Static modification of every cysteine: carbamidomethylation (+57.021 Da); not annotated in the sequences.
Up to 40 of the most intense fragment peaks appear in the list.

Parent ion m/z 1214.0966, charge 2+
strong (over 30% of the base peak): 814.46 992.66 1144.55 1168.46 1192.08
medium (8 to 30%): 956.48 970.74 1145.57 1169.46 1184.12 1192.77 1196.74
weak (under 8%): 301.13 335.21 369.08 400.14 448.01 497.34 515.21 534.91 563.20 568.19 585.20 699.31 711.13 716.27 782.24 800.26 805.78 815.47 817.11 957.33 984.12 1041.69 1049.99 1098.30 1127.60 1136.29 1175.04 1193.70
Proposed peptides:
- TINDAVADRPDDLTITMHICR (confident)
Molecular formula: C100H167N31O35S2
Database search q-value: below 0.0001
Organism: Bacillus subtilis
Order not fixed by the main ion series: T1-N3, V6-D8, P10-D11, L13-T16, H18-I19, C20-R21
Peak identities:
301.13: a3
335.21: y2
515.21: b5
568.19: y4-NH3
585.20: y4
716.27: y5
782.24: b8-H2O
814.46: y13²⁺
956.48: b9
957.33: b9 M+1
992.66: y17²⁺
1049.99: y18²⁺
1144.55: y9
1145.57: y9 M+1
1168.46: b11
1169.46: b11 M+1

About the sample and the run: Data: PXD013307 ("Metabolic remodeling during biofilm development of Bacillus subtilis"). This sample is of Bacillus subtilis subsp. subtilis NCIB 3610 = ATCC 6051 = DSM 10 origin. Experimental condition: strain: NCIB 3610; material: pellicle biofilm cells; time: 28 h. Proteins were cut into peptides with trypsin. The fragments were produced by HCD. MS2 resolution: low (0.5 m/z tolerance).